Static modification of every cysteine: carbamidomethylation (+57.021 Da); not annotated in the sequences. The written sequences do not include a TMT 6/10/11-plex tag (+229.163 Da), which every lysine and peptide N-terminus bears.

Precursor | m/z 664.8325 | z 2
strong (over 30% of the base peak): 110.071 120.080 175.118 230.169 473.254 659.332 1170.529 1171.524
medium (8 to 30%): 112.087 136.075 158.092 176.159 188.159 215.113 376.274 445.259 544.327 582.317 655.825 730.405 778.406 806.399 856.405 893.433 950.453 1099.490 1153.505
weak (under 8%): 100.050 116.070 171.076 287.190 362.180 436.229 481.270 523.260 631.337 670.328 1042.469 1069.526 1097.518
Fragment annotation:
m/z 175.118: y1+ +R
m/z 436.229: y4+ +GFG
m/z 523.260: y5+ +S
m/z 670.328: y6+ +F
m/z 856.405: y7+ +W
m/z 1042.469: y9+ +GE
m/z 287.190: b1+ +G
m/z 473.254: b3+ +GE
m/z 659.332: b4+ +W
m/z 806.399: b5+ +F
m/z 893.433: b6+ +S
m/z 950.453: b7+ +G
m/z 1097.518: b8+ +F
m/z 158.092: y1-NH3+
m/z 215.113: y2-NH3+
m/z 362.180: y3-NH3+
m/z 445.259: a3+
m/z 631.337: a4+
m/z 778.406: a5+
m/z 1069.526: a8+
m/z 655.825: parent-H2O++
m/z 112.087: immonium R-NH3
m/z 120.080: immonium F
m/z 230.169: cleaved tag
Sequence: GGEWFSGFGR
Confidence: 0.99
Modifications: only the fixed ones
Formula: C59[13C]4H86N15[15N]O16
Monoisotopic mass: 1327.6512 Da
Explained intensity: 58%
Backbone bonds with an ion: 8 of 9
Observed mass: 1327.650 Da
Order not fixed by the main ion series: G2-E3

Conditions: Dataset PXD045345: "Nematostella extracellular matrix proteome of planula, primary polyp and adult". The sample was taken from Nematostella vectensis. Experimental condition: material: decellularized mesoglea (extracellular matrix). Proteins were proteolysed with trypsin. Acquired on Q Exactive.